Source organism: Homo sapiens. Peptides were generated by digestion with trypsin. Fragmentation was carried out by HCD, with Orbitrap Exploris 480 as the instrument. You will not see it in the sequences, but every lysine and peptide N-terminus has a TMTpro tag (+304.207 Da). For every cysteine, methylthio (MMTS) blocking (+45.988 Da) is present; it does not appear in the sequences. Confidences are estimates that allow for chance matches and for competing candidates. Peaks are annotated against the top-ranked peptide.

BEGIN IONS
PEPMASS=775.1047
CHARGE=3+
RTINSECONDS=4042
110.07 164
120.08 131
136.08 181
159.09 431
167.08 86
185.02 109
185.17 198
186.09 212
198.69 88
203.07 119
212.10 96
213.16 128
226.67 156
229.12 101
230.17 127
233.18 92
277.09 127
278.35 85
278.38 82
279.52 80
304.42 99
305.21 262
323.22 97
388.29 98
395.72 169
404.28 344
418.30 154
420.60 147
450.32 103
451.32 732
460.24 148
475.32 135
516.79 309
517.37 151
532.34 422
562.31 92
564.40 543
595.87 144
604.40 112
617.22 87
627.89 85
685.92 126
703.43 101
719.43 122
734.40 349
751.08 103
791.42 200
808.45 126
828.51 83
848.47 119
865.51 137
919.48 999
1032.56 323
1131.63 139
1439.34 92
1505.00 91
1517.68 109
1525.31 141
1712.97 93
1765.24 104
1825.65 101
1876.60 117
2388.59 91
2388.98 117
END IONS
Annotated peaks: imm W 159.09, int. IV-28 185.17, int. GQ 186.09, int. SD 203.07, int. IV 213.16, tag ion 305.21, b1 404.28, y1 451.32, b2 532.34, y2 564.40, b4 734.40, b5 791.42, y4 865.51, b6 919.48, b7 1032.56, b8 1131.63
Assignment: VQSDGQIVLVDDWIK
Match probability: 0.99
Calculated monoisotopic mass: 2322.3080 Da; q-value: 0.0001; Protein match: ATP-dependent RNA helicase A (DHX9, Q08211); Measured neutral mass: 2322.292 Da; Order not shown by the fragments: S3-D4, L9-D11, D12-W13